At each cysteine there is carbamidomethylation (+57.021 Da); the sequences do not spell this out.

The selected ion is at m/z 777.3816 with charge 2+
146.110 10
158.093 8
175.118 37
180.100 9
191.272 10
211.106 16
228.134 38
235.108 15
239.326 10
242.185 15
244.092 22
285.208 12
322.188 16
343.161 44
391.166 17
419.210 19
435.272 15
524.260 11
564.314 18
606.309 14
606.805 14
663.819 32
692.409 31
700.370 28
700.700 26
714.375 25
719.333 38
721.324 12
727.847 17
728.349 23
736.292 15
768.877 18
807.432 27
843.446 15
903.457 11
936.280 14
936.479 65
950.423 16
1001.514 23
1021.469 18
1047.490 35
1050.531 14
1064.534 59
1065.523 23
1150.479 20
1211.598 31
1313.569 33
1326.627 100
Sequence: VQDFQEDKELFR
P(correct): 99%
Not ruled out: none found
Mods: none; Molecular formula: C69H104N18O23; Share of listed intensity explained: 61%; Source protein: Phytanoyl-CoA dioxygenase, peroxisomal (PHYH, O14832); Protein positions: 121-132; Organism: Homo sapiens
Assigned peaks:
146.110 10 unassigned
158.093 8 y(1)-17
175.118 37 y(1)
180.100 9 unassigned
191.272 10 unassigned
211.106 16 b(2)-17
228.134 38 b(2)
235.108 15 unassigned
239.326 10 unassigned
242.185 15 unassigned
244.092 22 int. QD
285.208 12 unassigned
322.188 16 y(2)
343.161 44 b(3)
391.166 17 unassigned
419.210 19 unassigned
435.272 15 y(3)
524.260 11 y(8)-17^2
564.314 18 y(4)
606.309 14 y(9)^2
606.805 14 y(9)^2 13C
663.819 32 y(10)^2
692.409 31 y(5)
700.370 28 unassigned
700.700 26 unassigned
714.375 25 unassigned
719.333 38 y(11)-17^2
721.324 12 unassigned
727.847 17 y(11)^2
728.349 23 y(11)^2 13C
736.292 15 unassigned
768.877 18 p-17^2
807.432 27 y(6)
843.446 15 unassigned
903.457 11 unassigned
936.280 14 unassigned
936.479 65 y(7)
950.423 16 unassigned
1001.514 23 unassigned
1021.469 18 unassigned
1047.490 35 unassigned
1050.531 14 unassigned
1064.534 59 y(8)
1065.523 23 unassigned
1150.479 20 unassigned
1211.598 31 y(9)
1313.569 33 unassigned
1326.627 100 y(10)

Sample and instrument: Sample organism: Homo sapiens. Recorded for this sample: material: retinal pigment epithelium, organelle-enriched fraction; clinical group: no AMD (Minnesota Grading System stage 1). For digestion, trypsin was used. Acquisition instrument: Orbitrap Fusion Lumos.